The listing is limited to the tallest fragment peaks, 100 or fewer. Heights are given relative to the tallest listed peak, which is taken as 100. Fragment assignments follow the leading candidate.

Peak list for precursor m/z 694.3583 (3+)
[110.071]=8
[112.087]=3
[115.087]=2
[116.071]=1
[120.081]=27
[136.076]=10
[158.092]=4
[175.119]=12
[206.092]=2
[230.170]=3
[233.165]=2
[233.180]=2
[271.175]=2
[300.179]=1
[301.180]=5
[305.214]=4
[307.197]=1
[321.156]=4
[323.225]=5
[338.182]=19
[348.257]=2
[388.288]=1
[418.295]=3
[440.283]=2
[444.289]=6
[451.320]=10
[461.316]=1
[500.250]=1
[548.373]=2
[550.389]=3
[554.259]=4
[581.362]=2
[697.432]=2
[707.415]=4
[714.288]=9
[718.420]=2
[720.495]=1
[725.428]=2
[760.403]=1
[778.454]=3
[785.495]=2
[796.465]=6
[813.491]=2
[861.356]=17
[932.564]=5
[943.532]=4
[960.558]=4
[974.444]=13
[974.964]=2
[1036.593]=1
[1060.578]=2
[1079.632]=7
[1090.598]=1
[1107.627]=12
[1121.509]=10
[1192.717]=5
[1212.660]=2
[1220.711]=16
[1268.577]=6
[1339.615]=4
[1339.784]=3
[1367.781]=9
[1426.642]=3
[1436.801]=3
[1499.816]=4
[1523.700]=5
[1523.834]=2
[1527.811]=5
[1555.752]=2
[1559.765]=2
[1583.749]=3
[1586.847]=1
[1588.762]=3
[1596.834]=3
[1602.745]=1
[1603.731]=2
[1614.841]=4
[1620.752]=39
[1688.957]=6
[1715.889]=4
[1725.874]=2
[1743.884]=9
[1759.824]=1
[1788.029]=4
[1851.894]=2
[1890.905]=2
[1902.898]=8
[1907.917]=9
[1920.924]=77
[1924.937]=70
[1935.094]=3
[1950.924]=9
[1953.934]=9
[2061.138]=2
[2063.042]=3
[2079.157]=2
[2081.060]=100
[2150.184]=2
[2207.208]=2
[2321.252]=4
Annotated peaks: 175.12 is y(1) +R, 338.18 is y(2) +Y, 554.26 is y(4) +SE, 714.29 is y(5) +C[Carbamidomethyl], 861.36 is y(6) +F, 974.44 is y(7) +L, 1121.51 is y(8) +F, 1268.58 is y(9) +F, 1339.62 is y(10) +A, 1426.64 is y(11) +S, 1523.70 is y(12) +P, 1620.75 is y(13) +P, 461.32 is b(1) +[TMTpro]-R, 813.49 is b(5), 960.56 is b(6) +F, 1107.63 is b(7) +F, 1220.71 is b(8) +L, 1367.78 is b(9) +F, 1527.81 is b(10) +C[Carbamidomethyl], 1614.84 is b(11) +S, 1743.88 is b(12) +E, 158.09 is y(1)-NH3, 321.16 is y(2)-NH3, 1602.75 is y(13)-H2O, 1603.73 is y(13)-NH3, 271.18 is b(2)-NH3++, 725.43 is b(4)-NH3, 796.47 is b(5)-NH3, 943.53 is b(6)-NH3, 1090.60 is b(7)-NH3, 1596.83 is b(11)-H2O, 1725.87 is b(12)-H2O, 785.50 is a(5), 932.56 is a(6), 1079.63 is a(7), 1192.72 is a(8), 1339.78 is a(9), 1499.82 is a(10), 1586.85 is a(11), 1715.89 is a(12), 2081.06 is prec, 500.25 is PPSAF internal, 112.09 is immonium R-NH3, 120.08 is immonium F, 136.08 is immonium Y, 305.21 is intact tag
Call: [TMTpro]-RPPSAFFLFC[Carbamidomethyl]SEYR
Reliability: secure, 99%
Close rivals: none found
Elemental formula: C91[13C]7H142N22[15N]2O24S | Mass error: +0.3 ppm | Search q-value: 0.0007 | Residues the ladder does not order: none

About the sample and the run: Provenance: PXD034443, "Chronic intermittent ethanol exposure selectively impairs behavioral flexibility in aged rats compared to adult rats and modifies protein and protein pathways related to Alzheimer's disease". The analysed material came from Rattus norvegicus. Experimental condition: material: hippocampus; time: young adult (8 weeks old at start); tmt mix: ethanol gavage and water gavage rats; fraction: 19. Digestion: trypsin. Acquired on Q Exactive HF.